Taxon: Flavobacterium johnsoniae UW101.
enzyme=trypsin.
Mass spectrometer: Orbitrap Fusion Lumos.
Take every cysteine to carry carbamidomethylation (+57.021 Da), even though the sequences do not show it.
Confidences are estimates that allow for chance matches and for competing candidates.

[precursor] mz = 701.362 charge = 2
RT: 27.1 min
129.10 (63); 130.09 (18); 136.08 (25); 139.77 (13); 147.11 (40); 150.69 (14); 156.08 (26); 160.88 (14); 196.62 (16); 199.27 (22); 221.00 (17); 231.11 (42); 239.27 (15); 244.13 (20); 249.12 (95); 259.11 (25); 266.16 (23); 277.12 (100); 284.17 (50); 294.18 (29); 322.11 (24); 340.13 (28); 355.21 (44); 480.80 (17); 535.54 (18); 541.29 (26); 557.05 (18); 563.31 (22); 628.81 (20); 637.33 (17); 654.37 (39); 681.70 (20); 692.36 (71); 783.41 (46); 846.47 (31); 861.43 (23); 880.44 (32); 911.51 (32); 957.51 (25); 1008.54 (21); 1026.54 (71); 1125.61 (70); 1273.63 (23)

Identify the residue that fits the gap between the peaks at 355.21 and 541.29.
That is a gap of 186.08, so it matches tryptophan (W) (residue mass 186.08).

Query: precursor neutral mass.
Computed: 1400.709 Da. Method: (m/z − 1.00728) × 2.

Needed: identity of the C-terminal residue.
Lysine (K).

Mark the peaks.
147.11 (y1) | 284.17 (y2) | 355.21 (y3) | 541.29 (y4) | 654.37 (y5) | 783.41 (y6) | 911.51 (y7) | 1026.54 (y8) | 1125.61 (y9) | 563.31 (y9²⁺) | 277.12 (b2) | 861.43 (b7) | 129.10 (y1-H2O) | 130.09 (y1-NH3) | 266.16 (y2-H2O) | 259.11 (b2-H2O) | 249.12 (a2) | 692.36 (parent-H2O²⁺) | 244.13 (internal DK)

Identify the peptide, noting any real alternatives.
* EFVDKELWAHK: 99%

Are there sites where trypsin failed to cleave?
Yes; the enzyme missed 1, after K5.

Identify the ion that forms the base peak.
The m/z 277.12 peak is b2, meaning the first 2 residues (EF), charge 1+.

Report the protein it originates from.
Acyl-CoA dehydrogenase domain protein (Fjoh_4756, A5FAM0), residues 44 to 54.